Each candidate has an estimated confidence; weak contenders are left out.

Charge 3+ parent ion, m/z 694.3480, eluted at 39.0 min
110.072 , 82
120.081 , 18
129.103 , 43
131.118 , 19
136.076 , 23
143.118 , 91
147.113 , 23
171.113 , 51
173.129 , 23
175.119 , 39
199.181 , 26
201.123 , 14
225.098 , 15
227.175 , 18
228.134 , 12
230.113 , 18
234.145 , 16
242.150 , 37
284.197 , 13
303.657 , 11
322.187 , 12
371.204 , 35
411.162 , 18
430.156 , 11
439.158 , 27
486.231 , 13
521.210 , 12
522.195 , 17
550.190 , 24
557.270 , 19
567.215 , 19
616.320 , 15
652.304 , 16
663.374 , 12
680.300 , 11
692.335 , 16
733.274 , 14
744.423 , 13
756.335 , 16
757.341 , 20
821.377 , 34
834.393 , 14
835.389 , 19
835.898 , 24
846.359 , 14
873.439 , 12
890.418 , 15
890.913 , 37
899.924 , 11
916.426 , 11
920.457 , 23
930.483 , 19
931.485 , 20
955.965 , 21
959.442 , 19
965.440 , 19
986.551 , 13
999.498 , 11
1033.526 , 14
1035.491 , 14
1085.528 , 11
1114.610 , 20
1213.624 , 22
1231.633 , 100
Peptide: GLLQDDAHPTLVTYADHSK, probability 0.99
Modified residues: none | Molecular formula: C91H141N25O31 | Precursor error: -0.2 ppm | Explained intensity: 62% | From protein: N(6)-adenosine-methyltransferase catalytic subunit METTL3 (METTL3, Q86U44) | Position in protein: 134-152 | Species: Homo sapiens | Precursor neutral mass: 2080.022 Da | Order not fixed by the main ion series: G1-L2, D5-H8, P9-T10, L11-V12, T13-Y14
Peak annotations:
y1	147.113
y2	234.145
y3	371.204
y4	486.231
y5	557.270
y7	821.377
y9	1033.526
y11	1231.633
y11++	616.320
y15++	835.389
y17++	955.965
b2	171.113
b3	284.197
y1-H2O	129.103
y11-H2O	1213.624
y16-H2O++	890.418
y16-NH3++	890.913
a2	143.118
int(VT-CO)	173.129
int(LL-CO)	199.181
int(VT)	201.123
int(HS)	225.098
int(LL)	227.175
int(LQ)	242.150
int(ADHS)	411.162
int(QDDA)	430.156
int(DDAH)	439.158
imm. H	110.072
imm. Y	136.076
y15++ isotope	835.898

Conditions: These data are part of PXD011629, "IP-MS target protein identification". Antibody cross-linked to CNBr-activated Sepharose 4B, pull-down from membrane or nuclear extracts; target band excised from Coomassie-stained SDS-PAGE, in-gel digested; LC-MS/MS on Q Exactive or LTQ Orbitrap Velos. The enzyme used for digestion was trypsin. The fragments were produced by HCD.